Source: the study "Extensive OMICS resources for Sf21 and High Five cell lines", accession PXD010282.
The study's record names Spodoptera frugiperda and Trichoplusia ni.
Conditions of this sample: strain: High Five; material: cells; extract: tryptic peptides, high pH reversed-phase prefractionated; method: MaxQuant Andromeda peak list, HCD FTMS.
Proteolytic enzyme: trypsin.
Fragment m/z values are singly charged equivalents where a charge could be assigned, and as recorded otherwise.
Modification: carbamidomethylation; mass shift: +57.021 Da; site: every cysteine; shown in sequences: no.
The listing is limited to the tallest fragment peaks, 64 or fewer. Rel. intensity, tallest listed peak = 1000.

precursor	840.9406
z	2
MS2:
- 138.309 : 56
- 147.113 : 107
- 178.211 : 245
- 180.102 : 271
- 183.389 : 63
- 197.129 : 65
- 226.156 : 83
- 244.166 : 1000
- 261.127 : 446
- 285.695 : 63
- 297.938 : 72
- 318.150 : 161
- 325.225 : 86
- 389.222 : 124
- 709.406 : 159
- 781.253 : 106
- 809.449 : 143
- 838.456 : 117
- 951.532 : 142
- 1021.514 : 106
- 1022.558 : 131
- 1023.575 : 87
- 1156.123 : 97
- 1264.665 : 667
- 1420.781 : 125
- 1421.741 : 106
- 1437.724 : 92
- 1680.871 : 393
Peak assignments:
- y1 +K, 147.113
- y2 +P, 244.166
- y6, 709.406
- y7 +E, 838.456
- y8 +I, 951.532
- y9 +A, 1022.558
- y11 +NQ, 1264.665
- y13 +GV, 1420.781
- b2 +LM[Oxidation], 261.127
- b3 +G, 318.150
- b13, 1437.724
- y2-18, 226.156
- b2-64, 197.129
Sequences that fit:
#1 LM[Oxidation]GVNQAIEHNTLPK 99%
PTMs: oxidation on M2; Chemical formula: C72H121N21O23S; Theoretical neutral mass: 1679.8665 Da; Share of listed intensity explained: 62%; Bond coverage: 9 of 14; Organism: Trichoplusia ni; Measured neutral mass: 1679.867 Da